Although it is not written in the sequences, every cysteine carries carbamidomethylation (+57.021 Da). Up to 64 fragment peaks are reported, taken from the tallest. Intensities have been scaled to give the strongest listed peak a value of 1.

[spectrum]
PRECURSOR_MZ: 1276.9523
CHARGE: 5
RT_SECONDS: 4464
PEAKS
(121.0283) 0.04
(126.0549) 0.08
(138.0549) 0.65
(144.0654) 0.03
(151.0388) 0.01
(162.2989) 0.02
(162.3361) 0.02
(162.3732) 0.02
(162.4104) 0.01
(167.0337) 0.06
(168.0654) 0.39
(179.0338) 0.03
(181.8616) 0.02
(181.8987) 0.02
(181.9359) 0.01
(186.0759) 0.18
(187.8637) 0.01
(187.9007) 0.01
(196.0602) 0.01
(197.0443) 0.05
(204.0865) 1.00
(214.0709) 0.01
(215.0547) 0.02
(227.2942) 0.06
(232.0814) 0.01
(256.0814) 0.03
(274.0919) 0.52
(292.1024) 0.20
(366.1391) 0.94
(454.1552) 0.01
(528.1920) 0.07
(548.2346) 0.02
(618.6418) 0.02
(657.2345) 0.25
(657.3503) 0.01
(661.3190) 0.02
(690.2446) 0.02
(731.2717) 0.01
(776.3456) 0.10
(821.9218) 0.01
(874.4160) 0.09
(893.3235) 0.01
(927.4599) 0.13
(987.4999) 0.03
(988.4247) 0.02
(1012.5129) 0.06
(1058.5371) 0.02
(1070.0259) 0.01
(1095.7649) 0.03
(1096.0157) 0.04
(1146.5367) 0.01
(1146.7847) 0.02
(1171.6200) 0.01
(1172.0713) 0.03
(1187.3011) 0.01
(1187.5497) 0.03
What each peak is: nothing assigned
Shortlist: unknown

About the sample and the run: Sample organism: Homo sapiens. Proteins were subjected to digestion with trypsin. Spectra were acquired by HCD fragmentation; the instrument was Orbitrap Exploris 480.